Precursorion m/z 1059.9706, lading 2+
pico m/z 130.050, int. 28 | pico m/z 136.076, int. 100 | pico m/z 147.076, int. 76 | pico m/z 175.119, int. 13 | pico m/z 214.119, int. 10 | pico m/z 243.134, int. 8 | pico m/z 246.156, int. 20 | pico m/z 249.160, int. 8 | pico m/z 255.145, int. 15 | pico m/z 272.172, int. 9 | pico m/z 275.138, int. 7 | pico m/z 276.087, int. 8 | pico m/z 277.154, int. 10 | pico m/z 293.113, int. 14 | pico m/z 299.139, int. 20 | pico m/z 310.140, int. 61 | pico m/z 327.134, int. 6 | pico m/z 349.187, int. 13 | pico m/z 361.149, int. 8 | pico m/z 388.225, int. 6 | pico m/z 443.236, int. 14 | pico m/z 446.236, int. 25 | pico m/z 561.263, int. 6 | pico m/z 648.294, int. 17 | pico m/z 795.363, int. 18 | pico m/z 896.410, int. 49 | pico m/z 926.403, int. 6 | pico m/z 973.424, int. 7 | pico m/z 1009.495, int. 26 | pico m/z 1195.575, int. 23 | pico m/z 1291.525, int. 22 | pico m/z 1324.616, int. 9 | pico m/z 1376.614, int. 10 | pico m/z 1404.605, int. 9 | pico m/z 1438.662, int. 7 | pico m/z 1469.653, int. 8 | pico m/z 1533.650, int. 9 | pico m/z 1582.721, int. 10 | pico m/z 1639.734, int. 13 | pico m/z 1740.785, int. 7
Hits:
* LSDYEIHDGM[+15.9949]NLELYYQ [90%]
Modifications: oxidation on M10; Calculated mass: 2117.9252 Da; Mass error: +0.7 ppm; Cleavages seen: 6 of 16; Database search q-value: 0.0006; From protein: Ubiquitin-like protein 5 (LOC118262442, A0A2H1VA72); Species: Spodoptera frugiperda; Neutral mass: 2117.927 Da
Fragment assignments:
pico m/z 130.050, int. 28 = y1-NH3 | pico m/z 136.076, int. 100 = Imm-Y | pico m/z 147.076, int. 76 = y1 | pico m/z 175.119, int. 13 = ? | pico m/z 214.119, int. 10 = ? | pico m/z 243.134, int. 8 = EI internal | pico m/z 246.156, int. 20 = ? | pico m/z 249.160, int. 8 = LY-CO internal | pico m/z 255.145, int. 15 = ? | pico m/z 272.172, int. 9 = ? | pico m/z 275.138, int. 7 = ? | pico m/z 276.087, int. 8 = ? | pico m/z 277.154, int. 10 = LY internal | pico m/z 293.113, int. 14 = y2-NH3 | pico m/z 299.139, int. 20 = YY-CO internal | pico m/z 310.140, int. 61 = y2 | pico m/z 327.134, int. 6 = YY internal | pico m/z 349.187, int. 13 = ? | pico m/z 361.149, int. 8 = ? | pico m/z 388.225, int. 6 = ? | pico m/z 443.236, int. 14 = ? | pico m/z 446.236, int. 25 = ? | pico m/z 561.263, int. 6 = ? | pico m/z 648.294, int. 17 = ? | pico m/z 795.363, int. 18 = ? | pico m/z 896.410, int. 49 = ? | pico m/z 926.403, int. 6 = ? | pico m/z 973.424, int. 7 = b8 | pico m/z 1009.495, int. 26 = ? | pico m/z 1195.575, int. 23 = ? | pico m/z 1291.525, int. 22 = b11 | pico m/z 1324.616, int. 9 = ? | pico m/z 1376.614, int. 10 = a12 | pico m/z 1404.605, int. 9 = b12 | pico m/z 1438.662, int. 7 = ? | pico m/z 1469.653, int. 8 = b13-CH4SO | pico m/z 1533.650, int. 9 = b13 | pico m/z 1582.721, int. 10 = b14-CH4SO | pico m/z 1639.734, int. 13 = ? | pico m/z 1740.785, int. 7 = ?

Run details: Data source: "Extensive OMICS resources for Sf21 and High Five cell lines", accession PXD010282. The study's record names Spodoptera frugiperda and Trichoplusia ni. Sample conditions: strain: Sf21; material: cells; extract: tryptic peptides, high pH reversed-phase prefractionated; method: MaxQuant Andromeda peak list, HCD FTMS. Proteins were cut into peptides with trypsin. The peak lists were processed by MaxQuant, which moves fragments of known charge to their 1+ m/z.